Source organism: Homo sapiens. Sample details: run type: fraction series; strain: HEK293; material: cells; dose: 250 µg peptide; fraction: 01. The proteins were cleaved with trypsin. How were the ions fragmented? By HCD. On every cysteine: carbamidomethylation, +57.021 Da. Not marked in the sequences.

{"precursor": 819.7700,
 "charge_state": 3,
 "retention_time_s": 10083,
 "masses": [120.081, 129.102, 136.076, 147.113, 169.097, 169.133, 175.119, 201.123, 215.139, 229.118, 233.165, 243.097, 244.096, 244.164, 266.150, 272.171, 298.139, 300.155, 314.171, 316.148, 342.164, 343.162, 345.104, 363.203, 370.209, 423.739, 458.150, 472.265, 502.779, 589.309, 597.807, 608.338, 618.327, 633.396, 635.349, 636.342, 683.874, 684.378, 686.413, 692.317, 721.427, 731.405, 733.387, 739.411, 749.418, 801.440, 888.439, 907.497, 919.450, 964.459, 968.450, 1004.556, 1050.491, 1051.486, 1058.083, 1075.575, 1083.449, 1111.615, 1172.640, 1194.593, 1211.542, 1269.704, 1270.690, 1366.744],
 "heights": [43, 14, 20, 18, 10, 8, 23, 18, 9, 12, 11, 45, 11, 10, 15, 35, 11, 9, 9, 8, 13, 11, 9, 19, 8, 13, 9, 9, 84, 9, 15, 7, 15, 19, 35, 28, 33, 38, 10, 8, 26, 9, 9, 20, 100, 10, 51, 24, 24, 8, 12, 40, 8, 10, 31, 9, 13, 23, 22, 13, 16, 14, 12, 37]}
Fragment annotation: 175.119 y1, 244.096 b2, 266.150 internal-PPA, 272.171 y2, 300.155 internal-AVE, 343.162 b3, 363.203 internal-PPPA, 370.209 y7++, 502.779 y10++, 635.349 y13++, 683.874 y14++, 684.378 y14++ 13C, 731.405 y15-H2O++, 739.411 y7, 907.497 y9, 1004.556 y10, 1058.083 y22++, 1075.575 y11, 1172.640 y12, 1269.704 y13, 1366.744 y14
Assignment: (carb)-AEVPPGPSSLLPPPAPPAPAAVEPR (prob. 90%)
Error: -7.4 ppm | Explained intensity: 41% | Organism: Homo sapiens | Measured neutral mass: 2456.288 Da | Order not fixed by the main ion series: A1-E2, P4-L11, P17-A18, P19-E23